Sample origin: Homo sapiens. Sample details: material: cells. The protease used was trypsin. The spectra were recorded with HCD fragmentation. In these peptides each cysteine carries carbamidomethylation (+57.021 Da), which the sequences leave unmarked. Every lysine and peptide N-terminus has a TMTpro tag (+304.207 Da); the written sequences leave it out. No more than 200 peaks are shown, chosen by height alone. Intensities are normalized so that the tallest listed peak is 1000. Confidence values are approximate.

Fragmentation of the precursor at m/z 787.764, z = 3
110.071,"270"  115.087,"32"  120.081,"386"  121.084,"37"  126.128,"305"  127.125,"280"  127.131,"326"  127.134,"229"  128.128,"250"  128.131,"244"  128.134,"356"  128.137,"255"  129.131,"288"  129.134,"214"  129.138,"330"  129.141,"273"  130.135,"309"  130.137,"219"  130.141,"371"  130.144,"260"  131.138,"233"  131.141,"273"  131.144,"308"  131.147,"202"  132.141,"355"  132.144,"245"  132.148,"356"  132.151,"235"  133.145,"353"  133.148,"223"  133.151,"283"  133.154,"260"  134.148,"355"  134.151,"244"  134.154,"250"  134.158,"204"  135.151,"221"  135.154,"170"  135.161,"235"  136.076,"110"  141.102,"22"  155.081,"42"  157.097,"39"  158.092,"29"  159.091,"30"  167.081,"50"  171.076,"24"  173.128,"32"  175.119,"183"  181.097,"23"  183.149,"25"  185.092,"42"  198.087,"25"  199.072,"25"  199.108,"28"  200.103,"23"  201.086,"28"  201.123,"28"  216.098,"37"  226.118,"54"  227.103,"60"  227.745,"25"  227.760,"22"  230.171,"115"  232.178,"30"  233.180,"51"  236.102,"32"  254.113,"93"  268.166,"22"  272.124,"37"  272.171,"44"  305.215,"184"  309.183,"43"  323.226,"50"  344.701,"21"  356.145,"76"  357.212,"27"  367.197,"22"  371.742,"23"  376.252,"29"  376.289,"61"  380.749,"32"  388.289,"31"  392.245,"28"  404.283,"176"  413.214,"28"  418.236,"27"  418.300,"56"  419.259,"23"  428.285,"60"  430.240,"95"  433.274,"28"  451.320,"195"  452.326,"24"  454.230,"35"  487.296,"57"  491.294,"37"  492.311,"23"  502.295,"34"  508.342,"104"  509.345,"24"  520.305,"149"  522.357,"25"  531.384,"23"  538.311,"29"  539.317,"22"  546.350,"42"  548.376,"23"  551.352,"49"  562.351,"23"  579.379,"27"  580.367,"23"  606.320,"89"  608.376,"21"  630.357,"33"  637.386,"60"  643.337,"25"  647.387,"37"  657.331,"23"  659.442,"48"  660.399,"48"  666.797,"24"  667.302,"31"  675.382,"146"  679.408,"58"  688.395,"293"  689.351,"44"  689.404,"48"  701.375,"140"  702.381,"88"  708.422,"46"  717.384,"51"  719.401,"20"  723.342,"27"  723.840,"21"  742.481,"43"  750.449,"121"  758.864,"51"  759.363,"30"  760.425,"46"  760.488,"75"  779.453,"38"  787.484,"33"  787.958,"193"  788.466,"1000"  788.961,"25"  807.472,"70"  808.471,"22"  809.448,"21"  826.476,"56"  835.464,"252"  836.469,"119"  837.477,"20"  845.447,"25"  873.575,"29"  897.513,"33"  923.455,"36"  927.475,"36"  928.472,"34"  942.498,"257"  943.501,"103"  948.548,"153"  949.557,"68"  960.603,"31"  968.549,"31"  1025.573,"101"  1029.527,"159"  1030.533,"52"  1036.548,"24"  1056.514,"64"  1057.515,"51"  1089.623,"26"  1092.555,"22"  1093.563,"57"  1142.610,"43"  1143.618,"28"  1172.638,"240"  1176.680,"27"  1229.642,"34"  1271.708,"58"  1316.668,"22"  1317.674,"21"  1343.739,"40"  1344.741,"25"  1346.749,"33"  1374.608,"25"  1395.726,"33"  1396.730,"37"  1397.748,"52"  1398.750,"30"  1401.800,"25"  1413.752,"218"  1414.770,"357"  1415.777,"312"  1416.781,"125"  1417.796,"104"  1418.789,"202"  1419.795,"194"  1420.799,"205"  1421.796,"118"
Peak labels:
175.119 y1
430.240 y4
630.357 y6
717.384 y7
845.447 y8
942.498 y9
1029.527 y10
1142.610 y11
1229.642 y12
1316.668 y13
419.259 b2
520.305 b3
688.395 b5
835.464 b6
948.548 b7
158.092 y1-NH3
413.214 y4-NH3
606.320 y12-H2O^2+
1395.726 y14-H2O
502.295 b3-H2O
492.311 a3
660.399 a5
807.472 a6
254.113 int(PSS-H2O)
272.124 int(PSS)
120.081 imm. F
305.215 cleaved tag
126.128 reporter
127.125 reporter
127.131 reporter
127.134 reporter
128.128 reporter
128.131 reporter
128.134 reporter
128.137 reporter
129.131 reporter
129.134 reporter
129.138 reporter
129.141 reporter
130.135 reporter
130.137 reporter
130.141 reporter
130.144 reporter
131.138 reporter
131.141 reporter
131.144 reporter
131.147 reporter
132.141 reporter
132.144 reporter
132.148 reporter
132.151 reporter
133.145 reporter
133.148 reporter
133.151 reporter
133.154 reporter
134.148 reporter
134.151 reporter
134.154 reporter
134.158 reporter
135.151 reporter
135.154 reporter
135.161 reporter
121.084 imm. F 13C
689.404 b5 13C
808.471 a6 13C
836.469 b6 13C
837.477 b6 13C2
943.501 y9 13C
949.557 b7 13C
1030.533 y10 13C
1143.618 y11 13C
1317.674 y13 13C
1396.730 y14-H2O 13C
Proposed peptide: GGTPAFLPSSLSPQSSLPASR (prob. 99%)
Modifications: only the fixed ones
Matched intensity: 60%
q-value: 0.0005
Order not shown by the fragments: G1-G2, P4-A5, S16-L17, P18-S20